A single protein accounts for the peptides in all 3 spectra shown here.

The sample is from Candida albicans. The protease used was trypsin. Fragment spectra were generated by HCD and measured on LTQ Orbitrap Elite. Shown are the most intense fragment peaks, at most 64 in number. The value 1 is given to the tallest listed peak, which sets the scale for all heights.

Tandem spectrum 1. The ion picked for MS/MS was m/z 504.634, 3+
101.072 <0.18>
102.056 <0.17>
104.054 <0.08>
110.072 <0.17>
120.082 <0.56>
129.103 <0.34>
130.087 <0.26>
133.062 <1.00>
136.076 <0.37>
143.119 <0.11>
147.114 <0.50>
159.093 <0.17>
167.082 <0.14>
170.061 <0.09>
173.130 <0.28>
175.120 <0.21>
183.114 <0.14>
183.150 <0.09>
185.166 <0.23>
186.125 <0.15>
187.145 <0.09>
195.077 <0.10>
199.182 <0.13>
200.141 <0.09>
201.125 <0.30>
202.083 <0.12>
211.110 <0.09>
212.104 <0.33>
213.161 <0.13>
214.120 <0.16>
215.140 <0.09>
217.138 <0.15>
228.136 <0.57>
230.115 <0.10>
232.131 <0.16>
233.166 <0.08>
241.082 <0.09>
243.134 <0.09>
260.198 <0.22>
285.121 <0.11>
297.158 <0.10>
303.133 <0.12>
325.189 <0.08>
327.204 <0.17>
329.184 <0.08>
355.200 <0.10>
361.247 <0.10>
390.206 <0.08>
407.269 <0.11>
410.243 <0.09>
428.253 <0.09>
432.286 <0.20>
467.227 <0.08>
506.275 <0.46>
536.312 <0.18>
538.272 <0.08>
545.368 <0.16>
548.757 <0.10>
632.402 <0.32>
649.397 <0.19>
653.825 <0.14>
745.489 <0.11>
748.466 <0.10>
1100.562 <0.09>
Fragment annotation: 147.114 y1; 260.198 y2; 361.247 y3; 432.286 y4; 545.368 y5; 632.402 y6; 745.489 y7; 228.136 b2; 327.204 b3; 428.253 b4; 129.103 y1-18; 130.087 y1-17; 211.110 b2-17; 410.243 b4-18; 200.141 a2; 325.189 internal PNL; 329.184 internal VTQ; 101.072 immonium Q
Sequences that fit:
1. INVTQPNLSIATIK: 0.99
Probable second peptide in the scan: EEVIEFLK (2+, m/z 503.78): 407.269 y3; 536.312 y4; 649.397 y5; 748.466 y6

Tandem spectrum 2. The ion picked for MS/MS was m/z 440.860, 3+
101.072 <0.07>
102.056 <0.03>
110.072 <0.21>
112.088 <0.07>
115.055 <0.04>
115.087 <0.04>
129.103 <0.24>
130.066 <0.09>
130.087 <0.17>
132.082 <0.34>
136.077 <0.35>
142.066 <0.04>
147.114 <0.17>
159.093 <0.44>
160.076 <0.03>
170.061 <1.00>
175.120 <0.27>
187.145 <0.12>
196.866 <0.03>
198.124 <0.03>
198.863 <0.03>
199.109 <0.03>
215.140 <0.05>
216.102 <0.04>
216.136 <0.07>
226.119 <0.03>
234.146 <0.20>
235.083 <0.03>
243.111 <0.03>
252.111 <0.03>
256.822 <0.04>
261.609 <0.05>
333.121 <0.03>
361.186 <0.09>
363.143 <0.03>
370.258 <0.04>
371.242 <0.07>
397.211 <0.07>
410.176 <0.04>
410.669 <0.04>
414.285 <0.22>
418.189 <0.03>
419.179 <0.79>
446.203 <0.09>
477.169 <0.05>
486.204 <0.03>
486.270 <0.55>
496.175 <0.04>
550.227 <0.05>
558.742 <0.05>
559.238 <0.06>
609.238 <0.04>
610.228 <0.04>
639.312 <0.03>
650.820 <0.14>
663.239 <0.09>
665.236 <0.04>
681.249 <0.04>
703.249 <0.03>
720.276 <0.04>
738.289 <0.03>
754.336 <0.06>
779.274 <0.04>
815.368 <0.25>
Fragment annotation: 147.114 y1; 234.146 y2; 397.211 y3; 199.109 y3(2+); 639.312 y5; 754.336 y6; 446.203 y7(2+); 129.103 y1-18; 130.087 y1-17; 216.136 y2-18; 558.742 y9-18(2+); 559.238 y9-17(2+); 665.236 b5-17; 333.121 b5-17(2+); 779.274 b6-17; 101.072 immonium Q; 102.056 immonium E; 110.072 immonium H; 136.077 immonium Y; 159.093 immonium W
Sequences that fit:
1. WENHDNQYSK: 0.99

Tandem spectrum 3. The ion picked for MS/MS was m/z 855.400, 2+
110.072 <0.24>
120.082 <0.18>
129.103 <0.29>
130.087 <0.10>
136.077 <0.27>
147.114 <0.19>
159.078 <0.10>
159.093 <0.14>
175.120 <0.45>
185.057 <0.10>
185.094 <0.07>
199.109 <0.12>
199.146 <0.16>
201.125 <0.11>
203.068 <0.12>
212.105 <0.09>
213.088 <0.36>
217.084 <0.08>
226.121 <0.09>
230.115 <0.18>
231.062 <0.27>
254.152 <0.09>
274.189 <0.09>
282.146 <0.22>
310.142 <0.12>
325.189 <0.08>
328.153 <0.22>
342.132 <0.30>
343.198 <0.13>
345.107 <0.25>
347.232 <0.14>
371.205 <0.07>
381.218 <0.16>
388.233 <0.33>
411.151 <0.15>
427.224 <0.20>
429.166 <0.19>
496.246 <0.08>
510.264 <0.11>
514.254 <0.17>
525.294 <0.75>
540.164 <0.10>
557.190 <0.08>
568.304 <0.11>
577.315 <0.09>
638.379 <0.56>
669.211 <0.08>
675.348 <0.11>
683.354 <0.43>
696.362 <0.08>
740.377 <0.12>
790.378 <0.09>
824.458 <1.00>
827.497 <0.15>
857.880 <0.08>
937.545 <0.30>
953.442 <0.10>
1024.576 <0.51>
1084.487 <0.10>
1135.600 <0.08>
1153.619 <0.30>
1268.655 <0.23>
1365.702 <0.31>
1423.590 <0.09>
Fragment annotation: 175.120 y1; 274.189 y2; 388.233 y3; 525.294 y4; 638.379 y5; 824.458 y6; 937.545 y7; 1024.576 y8; 1153.619 y9; 577.315 y9(2+); 1268.655 y10; 1365.702 y11; 683.354 y11(2+); 740.377 y12(2+); 231.062 b2; 345.107 b3; 557.190 b5; 371.205 y3-17; 1135.600 y9-18; 568.304 y9-18(2+); 540.164 b5-17; 669.211 b6-17; 203.068 a2; 185.094 internal PD-28; 201.125 internal SI; 212.105 internal NP; 213.088 internal PD; 217.084 internal ES; 342.132 internal PDE; 429.166 internal PDES; 110.072 immonium H; 159.093 immonium W
Sequences that fit:
1. DDNPDESIWLHNVR: 0.99

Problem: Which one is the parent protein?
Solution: Ist2p (IST2, A0A1D8PE41).

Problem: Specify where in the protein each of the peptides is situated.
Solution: INVTQPNLSIATIK (145-158), WENHDNQYSK (338-347), DDNPDESIWLHNVR (469-482).

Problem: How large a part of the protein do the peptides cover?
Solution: 4% (38 of 953 residues).